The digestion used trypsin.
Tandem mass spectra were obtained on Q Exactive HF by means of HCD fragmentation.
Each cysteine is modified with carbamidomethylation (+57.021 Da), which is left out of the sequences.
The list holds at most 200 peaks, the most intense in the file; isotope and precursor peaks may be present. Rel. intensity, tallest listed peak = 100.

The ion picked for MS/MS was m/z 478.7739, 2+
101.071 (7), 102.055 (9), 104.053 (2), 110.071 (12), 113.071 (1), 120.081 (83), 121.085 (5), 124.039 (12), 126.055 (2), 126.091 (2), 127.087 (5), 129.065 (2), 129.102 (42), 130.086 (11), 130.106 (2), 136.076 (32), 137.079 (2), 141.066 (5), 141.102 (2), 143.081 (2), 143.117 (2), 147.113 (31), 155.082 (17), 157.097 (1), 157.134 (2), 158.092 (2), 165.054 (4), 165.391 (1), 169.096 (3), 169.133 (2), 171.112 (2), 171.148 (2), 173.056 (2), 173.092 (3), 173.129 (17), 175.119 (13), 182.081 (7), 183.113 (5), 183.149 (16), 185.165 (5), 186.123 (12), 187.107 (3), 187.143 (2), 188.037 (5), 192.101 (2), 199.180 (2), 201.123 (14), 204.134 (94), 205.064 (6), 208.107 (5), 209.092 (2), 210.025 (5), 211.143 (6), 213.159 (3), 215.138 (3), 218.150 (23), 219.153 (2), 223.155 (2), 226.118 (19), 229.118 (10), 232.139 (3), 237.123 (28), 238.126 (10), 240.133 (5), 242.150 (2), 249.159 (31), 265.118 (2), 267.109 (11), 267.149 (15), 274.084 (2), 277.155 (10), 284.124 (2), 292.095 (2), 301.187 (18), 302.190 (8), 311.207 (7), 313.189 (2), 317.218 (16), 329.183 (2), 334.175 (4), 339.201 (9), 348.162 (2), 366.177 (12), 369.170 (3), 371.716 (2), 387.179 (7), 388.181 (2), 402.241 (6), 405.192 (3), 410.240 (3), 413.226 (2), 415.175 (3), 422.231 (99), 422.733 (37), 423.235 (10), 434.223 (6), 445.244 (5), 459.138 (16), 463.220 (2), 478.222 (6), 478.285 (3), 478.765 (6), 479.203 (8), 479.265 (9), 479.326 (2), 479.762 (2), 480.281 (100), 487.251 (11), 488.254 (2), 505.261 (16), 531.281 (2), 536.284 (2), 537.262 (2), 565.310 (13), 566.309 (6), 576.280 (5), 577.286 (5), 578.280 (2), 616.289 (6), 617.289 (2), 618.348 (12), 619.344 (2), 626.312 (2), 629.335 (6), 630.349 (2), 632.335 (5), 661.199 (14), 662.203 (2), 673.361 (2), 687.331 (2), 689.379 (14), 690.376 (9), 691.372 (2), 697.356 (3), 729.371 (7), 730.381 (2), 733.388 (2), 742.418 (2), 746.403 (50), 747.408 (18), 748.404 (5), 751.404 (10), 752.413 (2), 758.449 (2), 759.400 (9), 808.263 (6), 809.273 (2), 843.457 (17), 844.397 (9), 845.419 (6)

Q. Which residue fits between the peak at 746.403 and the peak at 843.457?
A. The spacing comes out at 97.054. That corresponds to proline (P), residue mass 97.053.

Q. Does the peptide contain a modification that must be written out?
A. Nope.

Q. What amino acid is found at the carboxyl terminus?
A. Lysine [K].

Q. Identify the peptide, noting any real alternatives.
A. {"LPGALASEAK": "very high, 99%"}

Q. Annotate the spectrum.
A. immonium E at 102.055, y1-H2O at 129.102, y1-NH3 at 130.086, y1-H2O isotope at 130.106, y1 at 147.113, a2 at 183.149, y2-NH3 at 201.123, b2 at 211.143, y2 at 218.150, y2 isotope at 219.153, int PGA at 226.118, int GAL at 242.150, a4 at 311.207, int GALA at 313.189, y3-H2O at 329.183, b4 at 339.201, int PGALA at 410.240, y9-H2O++ at 413.226, y9++ at 422.231, y9++ isotope at 422.733, y9++ 2nd isotope at 423.235, y4 at 434.223, y5-H2O at 487.251, y5-H2O isotope at 488.254, y5 at 505.261, y6 at 618.348, y7 at 689.379, y7 isotope at 690.376, y8-NH3 at 729.371, y8-NH3 isotope at 730.381, y8 at 746.403, y8 isotope at 747.408, y8 2nd isotope at 748.404, y9 at 843.457

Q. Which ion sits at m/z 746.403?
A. m/z: 746.403 | Ion: y8 | Description: the last 8 residues (GALASEAK), charge 1+